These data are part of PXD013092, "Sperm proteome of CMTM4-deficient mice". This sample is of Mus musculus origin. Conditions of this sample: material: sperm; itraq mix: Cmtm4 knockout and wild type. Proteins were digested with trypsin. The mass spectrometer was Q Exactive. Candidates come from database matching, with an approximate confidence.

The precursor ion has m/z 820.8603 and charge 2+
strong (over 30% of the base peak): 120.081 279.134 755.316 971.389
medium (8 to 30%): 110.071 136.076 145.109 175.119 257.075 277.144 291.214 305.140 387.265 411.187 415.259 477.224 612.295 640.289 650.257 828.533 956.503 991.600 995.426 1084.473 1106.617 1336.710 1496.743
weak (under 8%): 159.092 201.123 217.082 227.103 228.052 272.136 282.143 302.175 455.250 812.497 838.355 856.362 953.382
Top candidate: (+144.10)-MSNYDTDLFMPY 0.99
PTMs: an iTRAQ 4-plex tag on the N-terminus
Formula: C71[13C]3H105N14[15N]O23S2
Calculated mass: 1639.7020 Da
Intensity explained: 57%
Backbone bonds with an ion: 7 of 11
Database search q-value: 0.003
Protein: Alanine--tRNA ligase, cytoplasmic (Aars1, Q8BGQ7)
Organism: Mus musculus
Measured neutral mass: 1639.706 Da
Peptide ends: one end was not made by the enzyme
Fragment annotation:
* 120.081 = F immonium
* 136.076 = Y immonium
* 145.109 = cleaved tag
* 217.082 = int DT
* 279.134 = y_2
* 477.224 = b_3
* 612.295 = a_4
* 640.289 = b_4
* 755.316 = b_5
* 838.355 = b_6-H2O
* 856.362 = b_6
* 953.382 = b_7-H2O
* 971.389 = b_7
* 1084.473 = b_8